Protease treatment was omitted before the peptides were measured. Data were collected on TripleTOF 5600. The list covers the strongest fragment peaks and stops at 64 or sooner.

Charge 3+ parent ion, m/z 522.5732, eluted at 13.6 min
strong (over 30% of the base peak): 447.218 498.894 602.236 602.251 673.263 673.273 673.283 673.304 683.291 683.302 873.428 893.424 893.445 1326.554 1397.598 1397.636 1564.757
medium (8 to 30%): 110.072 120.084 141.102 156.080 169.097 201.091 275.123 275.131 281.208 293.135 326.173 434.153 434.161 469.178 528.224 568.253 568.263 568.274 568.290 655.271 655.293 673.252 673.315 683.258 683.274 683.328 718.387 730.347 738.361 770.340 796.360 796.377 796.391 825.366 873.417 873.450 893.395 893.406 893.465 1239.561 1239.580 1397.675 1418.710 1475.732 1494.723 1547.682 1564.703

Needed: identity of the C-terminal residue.
Histidine, i.e. H.

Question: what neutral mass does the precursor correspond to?
1564.698 Da. Working: subtract the proton mass 1.00728 from the m/z, then multiply by 3.

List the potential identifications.
- APASGSSDPLDFQHH - 99%

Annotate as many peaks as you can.
156.080 y1, 293.135 y2, 568.263 y4, 683.291 y5, 796.377 y6, 893.424 y7, 447.218 y7^2+, 1239.561 y11, 1326.554 y12, 1397.598 y13, 498.894 y14^3+, 169.097 b2, 673.283 b8, 770.340 b9, 275.123 y2-H2O, 655.271 b8-H2O, 141.102 a2, 326.173 int. DPL, 528.224 int. DFQH, 738.361 int. PLDFQH, 110.072 imm H